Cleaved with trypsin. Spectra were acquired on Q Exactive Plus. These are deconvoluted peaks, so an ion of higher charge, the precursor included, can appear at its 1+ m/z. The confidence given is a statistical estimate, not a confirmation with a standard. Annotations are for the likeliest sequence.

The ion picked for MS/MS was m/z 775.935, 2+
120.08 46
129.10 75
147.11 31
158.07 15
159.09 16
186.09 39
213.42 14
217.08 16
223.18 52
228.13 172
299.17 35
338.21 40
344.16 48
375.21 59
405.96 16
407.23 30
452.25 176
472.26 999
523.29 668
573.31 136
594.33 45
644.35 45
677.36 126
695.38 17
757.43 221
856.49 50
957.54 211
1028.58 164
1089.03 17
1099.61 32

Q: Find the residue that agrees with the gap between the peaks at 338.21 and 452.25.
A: For a gap of 114.04, the match is asparagine (N), with residue mass 114.04.

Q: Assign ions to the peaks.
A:
147.11: y1 +K
375.21: y3 +PM
472.26: y4 +P
573.31: y5 +T
644.35: y6 +A
757.43: y7 +I
856.49: y8 +V
957.54: y9 +T
1028.58: y10 +A
1099.61: y11 +A
338.21: b3 +(pyro)-QLL
452.25: b4 +N
523.29: b5 +A
594.33: b6 +A
695.38: b7 +T
129.10: y1-H2O
677.36: b7-H2O
186.09: internal NA
228.13: internal LN
299.17: internal LNA

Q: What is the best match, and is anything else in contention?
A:
1. (pyro)-QLLNAATVIATPPMK, probability 99%